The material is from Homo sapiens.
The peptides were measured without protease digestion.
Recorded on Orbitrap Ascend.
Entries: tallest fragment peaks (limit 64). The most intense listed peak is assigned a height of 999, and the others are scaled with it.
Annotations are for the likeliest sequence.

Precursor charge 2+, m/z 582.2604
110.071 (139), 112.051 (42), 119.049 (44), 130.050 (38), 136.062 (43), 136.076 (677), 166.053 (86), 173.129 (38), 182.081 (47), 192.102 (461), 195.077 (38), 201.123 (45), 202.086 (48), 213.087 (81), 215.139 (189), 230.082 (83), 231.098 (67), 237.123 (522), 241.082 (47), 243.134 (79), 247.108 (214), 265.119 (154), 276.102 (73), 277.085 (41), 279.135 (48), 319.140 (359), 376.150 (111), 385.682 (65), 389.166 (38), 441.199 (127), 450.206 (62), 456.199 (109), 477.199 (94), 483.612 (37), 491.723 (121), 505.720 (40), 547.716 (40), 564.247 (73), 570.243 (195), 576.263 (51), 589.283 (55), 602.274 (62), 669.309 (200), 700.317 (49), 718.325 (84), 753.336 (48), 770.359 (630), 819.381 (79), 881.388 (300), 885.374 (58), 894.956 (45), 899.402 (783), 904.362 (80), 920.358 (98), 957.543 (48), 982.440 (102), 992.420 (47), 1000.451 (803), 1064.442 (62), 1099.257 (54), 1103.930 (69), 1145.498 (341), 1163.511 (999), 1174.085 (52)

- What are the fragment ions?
  y1 +Y at 182.081, y2 +H at 319.140, y3 +H at 456.199, y4 +N at 570.243, y5 +V at 669.309, y6 +T at 770.359, y6 2+ at 385.682, y7 +E at 899.402, y7 2+ at 450.206, y8 +T at 1000.451, b2 +YT at 265.119, b8 at 982.440, b8 2+ at 491.723, y6-NH3 at 753.336, y7-H2O at 881.388, y7-H2O 2+ at 441.199, b2-H2O at 247.108, b3-H2O at 376.150, b4-H2O at 477.199, b5-H2O at 576.263, a2 at 237.123, precursor at 1163.511, int TV-CO at 173.129, int TV at 201.123, int TE-H2O at 213.087, int TE at 231.098, int NHH at 389.166, Imm-H at 110.071, Imm-Y at 136.076

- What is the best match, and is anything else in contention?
  YTETVNHHY
Certainty: 0.99

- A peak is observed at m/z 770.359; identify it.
  m/z 770.359 corresponds to y6, i.e. the last 6 residues (TVNHHY), charge 1+.

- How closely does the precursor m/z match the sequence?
  The error is +1.6 ppm, given a calculated m/z of 582.2594.